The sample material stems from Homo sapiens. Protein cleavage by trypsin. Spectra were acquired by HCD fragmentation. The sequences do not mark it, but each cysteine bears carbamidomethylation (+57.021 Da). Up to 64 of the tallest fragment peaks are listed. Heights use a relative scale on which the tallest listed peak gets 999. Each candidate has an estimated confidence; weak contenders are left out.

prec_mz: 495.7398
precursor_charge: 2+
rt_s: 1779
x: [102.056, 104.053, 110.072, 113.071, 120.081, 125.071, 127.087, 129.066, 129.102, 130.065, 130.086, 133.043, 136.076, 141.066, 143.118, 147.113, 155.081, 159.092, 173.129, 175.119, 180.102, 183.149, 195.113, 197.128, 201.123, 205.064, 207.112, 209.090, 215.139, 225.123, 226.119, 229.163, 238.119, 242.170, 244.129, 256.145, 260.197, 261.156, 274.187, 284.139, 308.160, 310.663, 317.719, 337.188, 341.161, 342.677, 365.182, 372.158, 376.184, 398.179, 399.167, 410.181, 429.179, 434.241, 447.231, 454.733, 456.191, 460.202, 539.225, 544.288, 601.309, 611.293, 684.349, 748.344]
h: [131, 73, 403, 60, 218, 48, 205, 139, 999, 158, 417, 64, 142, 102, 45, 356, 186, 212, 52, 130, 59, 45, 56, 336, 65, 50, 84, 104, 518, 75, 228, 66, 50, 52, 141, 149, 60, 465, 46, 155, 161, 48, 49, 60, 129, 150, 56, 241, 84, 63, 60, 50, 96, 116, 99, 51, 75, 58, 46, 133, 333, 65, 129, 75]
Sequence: ELM[+15.9949]GPWNK (prob. 0.99)
Mods: oxidation on M3
Calculated monoisotopic mass: 989.4641 Da
Intensity explained: 50%
Cleavages seen: 6 of 7
Protein: Plasminogen activator inhibitor 1 (SERPINE1, P05121)
Residues: 104-111
Taxon: Homo sapiens
Precursor neutral mass: 989.465 Da
Order not shown by the fragments: E1-L2
Peak assignments: 102.056 (a1); 104.053 (imm. M); 129.102 (y1-H2O); 130.086 (y1-NH3); 147.113 (y1); 159.092 (imm. W); 215.139 (a2); 225.123 (b2-H2O); 244.129 (y2-NH3); 261.156 (y2); 341.161 (int(GPW)); 372.158 (b3-H2O); 398.179 (int(PWN)); 429.179 (b4-H2O); 447.231 (y3); 544.288 (y4); 601.309 (y5); 684.349 (y6-CH4SO); 748.344 (y6)